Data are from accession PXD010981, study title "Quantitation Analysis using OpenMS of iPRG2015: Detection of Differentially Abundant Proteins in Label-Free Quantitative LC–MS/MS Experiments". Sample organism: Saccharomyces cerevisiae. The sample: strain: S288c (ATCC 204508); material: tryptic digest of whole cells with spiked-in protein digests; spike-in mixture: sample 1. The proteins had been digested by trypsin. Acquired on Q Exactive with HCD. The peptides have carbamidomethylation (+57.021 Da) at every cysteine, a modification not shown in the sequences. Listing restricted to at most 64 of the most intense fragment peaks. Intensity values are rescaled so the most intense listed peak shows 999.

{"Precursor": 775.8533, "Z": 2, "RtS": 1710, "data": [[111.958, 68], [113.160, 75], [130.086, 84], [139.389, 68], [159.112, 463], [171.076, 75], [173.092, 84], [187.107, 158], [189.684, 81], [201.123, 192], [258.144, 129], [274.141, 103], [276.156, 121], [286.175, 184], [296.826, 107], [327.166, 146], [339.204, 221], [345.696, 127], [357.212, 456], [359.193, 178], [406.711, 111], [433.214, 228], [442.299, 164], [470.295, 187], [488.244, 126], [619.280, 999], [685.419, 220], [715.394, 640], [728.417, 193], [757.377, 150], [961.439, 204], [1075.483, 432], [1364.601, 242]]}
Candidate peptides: {"SVSTTNDNIGESGNR": "90%"}
Mods: none | Molecular formula: C59H99N21O28 | Bonds covered: 6 of 14 | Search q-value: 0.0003 | Protein: Bromodomain-containing factor 2 (BDF2, Q07442) | Protein positions: 271-285 | Residues the ladder does not order: S1-V2, D7-I9, G10-E11, S12-R15
Explained peaks: 159.11 [a2]; 187.11 [b2]; 274.14 [b3]; 433.21 [y4]; 619.28 [y6]; 961.44 [y9]; 1075.48 [y10]; 1364.60 [y13]